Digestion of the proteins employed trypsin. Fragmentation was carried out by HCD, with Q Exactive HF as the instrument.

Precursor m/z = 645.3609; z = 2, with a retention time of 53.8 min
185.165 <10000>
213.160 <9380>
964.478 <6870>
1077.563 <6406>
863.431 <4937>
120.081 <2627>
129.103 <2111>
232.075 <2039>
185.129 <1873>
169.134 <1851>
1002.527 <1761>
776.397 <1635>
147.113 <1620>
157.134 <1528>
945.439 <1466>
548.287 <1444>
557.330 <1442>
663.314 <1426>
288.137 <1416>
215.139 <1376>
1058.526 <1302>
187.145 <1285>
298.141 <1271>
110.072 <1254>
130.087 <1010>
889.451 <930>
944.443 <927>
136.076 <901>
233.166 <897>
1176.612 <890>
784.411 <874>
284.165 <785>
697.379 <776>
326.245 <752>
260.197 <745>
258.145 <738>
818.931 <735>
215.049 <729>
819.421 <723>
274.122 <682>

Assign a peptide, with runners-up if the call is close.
{"IVITSLDC[+57.0215]LQK": 0.99}

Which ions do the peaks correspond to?
129.10 y1-H2O; 130.09 y1-NH3; 147.11 y1; 185.17 a2; 187.15 int IT-CO; 213.16 b2; 215.14 int IT; 258.15 y2-NH3; 274.12 int C[+57.0215]L; 326.25 b3; 548.29 y4; 663.31 y5; 776.40 y6; 863.43 y7; 964.48 y8; 1077.56 y9